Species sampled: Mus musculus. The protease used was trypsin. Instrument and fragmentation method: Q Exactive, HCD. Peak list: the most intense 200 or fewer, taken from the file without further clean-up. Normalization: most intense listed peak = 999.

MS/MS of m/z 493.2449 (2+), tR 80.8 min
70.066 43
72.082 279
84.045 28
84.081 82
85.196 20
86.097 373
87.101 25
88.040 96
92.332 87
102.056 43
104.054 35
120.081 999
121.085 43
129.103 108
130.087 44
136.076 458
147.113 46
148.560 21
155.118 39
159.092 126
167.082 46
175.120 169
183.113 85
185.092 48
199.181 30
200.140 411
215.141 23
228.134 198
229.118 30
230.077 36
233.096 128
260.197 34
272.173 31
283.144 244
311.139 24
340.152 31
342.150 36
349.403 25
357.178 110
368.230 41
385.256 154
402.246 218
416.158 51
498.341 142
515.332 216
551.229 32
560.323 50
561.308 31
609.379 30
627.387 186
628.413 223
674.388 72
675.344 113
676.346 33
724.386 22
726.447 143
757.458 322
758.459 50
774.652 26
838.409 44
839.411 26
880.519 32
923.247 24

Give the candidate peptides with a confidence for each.
FYDNWIK [near certain]

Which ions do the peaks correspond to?
84.081 is K-17 immonium; 86.097 is L/I immonium; 87.101 is L/I immonium 13C; 88.040 is D immonium; 120.081 is F immonium; 121.085 is F immonium 13C; 129.103 is y1-18; 130.087 is y1-17; 136.076 is Y immonium; 147.113 is y1; 159.092 is W immonium; 260.197 is y2; 283.144 is a2; 311.139 is b2; 416.158 is DNW internal; 560.323 is y4; 675.344 is y5; 676.346 is y5 13C; 838.409 is y6; 839.411 is y6 13C

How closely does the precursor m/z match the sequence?
Calculation gives m/z 493.2425, hence an error of +4.8 ppm.